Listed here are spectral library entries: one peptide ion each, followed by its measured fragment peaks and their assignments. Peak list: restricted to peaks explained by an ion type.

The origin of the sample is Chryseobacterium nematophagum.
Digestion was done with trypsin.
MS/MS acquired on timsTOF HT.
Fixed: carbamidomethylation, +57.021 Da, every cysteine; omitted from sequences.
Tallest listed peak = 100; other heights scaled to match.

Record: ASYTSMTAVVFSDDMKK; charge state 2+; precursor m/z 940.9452
mz:1880.8813 int:100.0 precursor
mz:1809.8536 int:2.7 y16
mz:1722.8055 int:7.3 y15
mz:1559.7394 int:3.2 y14
mz:1458.6971 int:9.4 y13
mz:1371.6682 int:5.3 y12
mz:1240.6259 int:17.8 y11
mz:1139.5782 int:17.1 y10
mz:1068.5415 int:17.4 y9
mz:969.4708 int:22.7 y8
mz:951.4528 int:1.5 y8-H2O
mz:912.4181 int:6.2 b9
mz:894.4098 int:2.6 b9-H2O
mz:870.4042 int:15.5 y7
mz:813.3479 int:4.5 b8
mz:795.3352 int:6.2 b8-H2O
mz:780.3731 int:5.4 y14^2
mz:742.3062 int:5.0 b7
mz:724.3002 int:4.0 b7-H2O
mz:723.3364 int:11.5 y6
mz:641.2673 int:3.2 b6
mz:636.3010 int:2.7 y5
mz:623.2536 int:7.8 b6-H2O
mz:521.2780 int:3.5 y4
mz:492.2110 int:10.1 b5-H2O
mz:423.1911 int:4.8 b4
mz:421.1749 int:3.2 internal-TSMT
mz:304.1298 int:1.8 b3-H2O
mz:275.2092 int:1.4 y2
Match confidence: 99%

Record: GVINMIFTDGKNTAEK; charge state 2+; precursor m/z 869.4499
mz:1581.8018 int:36.9 y14
mz:1468.7107 int:66.1 y13
mz:1451.6829 int:9.3 y13-NH3
mz:1354.6813 int:7.5 y12
mz:1223.6257 int:23.1 y11
mz:1110.5441 int:100.0 y10
mz:1092.5227 int:8.4 y10-H2O
mz:963.4751 int:30.0 y9
mz:876.4744 int:7.5 b8
mz:862.4196 int:10.0 y8
mz:861.4261 int:8.2 precursor-NH3^2+i
mz:860.9302 int:5.6 precursor-NH3^2
mz:840.9351 int:5.5 y15^2
mz:775.4180 int:11.1 b7
mz:747.3964 int:10.2 y7
mz:729.3978 int:4.6 y7-H2O
mz:725.8657 int:5.2 y13-H2O^2
mz:690.3766 int:5.6 y6
mz:628.3493 int:21.1 b6
mz:611.3200 int:21.4 b6-NH3
mz:562.2789 int:10.3 y5
mz:555.7767 int:4.5 y10^2
mz:515.2663 int:43.5 b5
mz:498.2407 int:9.8 b5-NH3
mz:487.2679 int:9.8 a5
mz:448.2350 int:4.3 y4
mz:384.2194 int:5.8 b4
Match confidence: 99%